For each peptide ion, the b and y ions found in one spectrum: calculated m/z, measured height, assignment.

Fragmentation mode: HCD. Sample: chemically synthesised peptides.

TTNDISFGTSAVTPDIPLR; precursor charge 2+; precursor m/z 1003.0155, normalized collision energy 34
(175.119,93) (y1)
(203.103,41) (b2)
(288.203,22) (y2)
(385.256,30) (y3)
(432.173,75) (b4)
(498.340,100) (y4)
(710.420,53) (y6)
(811.467,51) (y7)
(1068.605,46) (y10)
(1226.674,79) (y12)
(1373.742,31) (y13)

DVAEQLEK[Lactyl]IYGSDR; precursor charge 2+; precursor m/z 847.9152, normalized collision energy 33
(175.119,39) (y1)
(215.103,62) (b2)
(286.140,34) (b3)
(290.146,6) (y2)
(377.178,12) (y3)
(415.182,19) (b4)
(434.199,60) (y4)
(493.245,2) (b8 2+)
(543.241,8) (b5)
(597.263,99) (y5)
(656.325,11) (b6)
(710.347,63) (y6)
(785.368,5) (b7)
(910.463,63) (y7)
(985.484,6) (b8)
(1039.505,100) (y8)
(1098.568,2) (b9)
(1152.589,88) (y9)
(1280.648,53) (y10)
(1409.691,27) (y11)
(1480.728,19) (y12)

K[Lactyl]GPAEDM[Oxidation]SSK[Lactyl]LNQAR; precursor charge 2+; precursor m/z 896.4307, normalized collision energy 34
(175.119,43) (y1)
(246.156,38) (y2)
(258.145,36) (b2)
(355.198,58) (b3)
(374.215,16) (y3)
(426.235,20) (b4)
(488.258,63) (y4)
(488.265,63) (y8 2+)
(601.342,42) (y5)
(767.862,92) (y13 2+)
(801.458,44) (y6)
(888.490,57) (y7)
(975.522,100) (y8)
(1122.557,44) (y9)
(1237.584,71) (y10)
(1366.627,49) (y11)

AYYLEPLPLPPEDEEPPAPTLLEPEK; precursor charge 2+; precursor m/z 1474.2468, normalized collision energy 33
(147.113,13) (y1)
(235.108,34) (b2)
(373.208,41) (y3)
(398.171,55) (b3)
(502.251,11) (y4)
(511.255,14) (b4)
(640.298,11) (b5)
(850.435,14) (b7)
(926.519,32) (y8)
(944.465,69) (y17 2+)
(1060.571,10) (b9)
(1094.609,14) (y10)
(1191.662,100) (y11)
(1320.705,10) (y12)
(1449.747,9) (y13)
(1887.922,33) (y17)

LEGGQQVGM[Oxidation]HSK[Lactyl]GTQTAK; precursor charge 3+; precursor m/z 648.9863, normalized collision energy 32
(147.113,56) (y1)
(218.150,15) (y2)
(243.134,67) (b2)
(300.155,20) (b3)
(303.166,1) (y6 2+)
(319.198,20) (y3)
(447.256,6) (y4)
(515.270,22) (y9 2+)
(527.243,4) (b10 2+)
(588.788,2) (y10 2+)
(605.325,51) (y6)
(617.298,46) (y11 2+)
(666.832,17) (y12 2+)
(730.862,26) (y13 2+)
(794.891,1) (y14 2+)
(805.441,13) (y7)
(823.402,9) (y15 2+)
(851.912,100) (y16 2+)
(892.473,15) (y8)
(916.419,17) (b9)
(916.434,17) (y17 2+)
(1029.532,5) (y9)
(1176.568,3) (y10)
(1233.589,15) (y11)
(1332.658,14) (y12)

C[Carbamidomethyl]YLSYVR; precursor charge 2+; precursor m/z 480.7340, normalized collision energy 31
(175.119,55) (y1)
(274.187,8) (y2)
(319.187,1) (y5 2+)
(324.101,21) (b2)
(400.719,1) (y6 2+)
(437.185,8) (b3)
(437.251,12) (y3)
(524.217,1) (b4)
(524.283,67) (y4)
(637.367,100) (y5)
(800.430,17) (y6)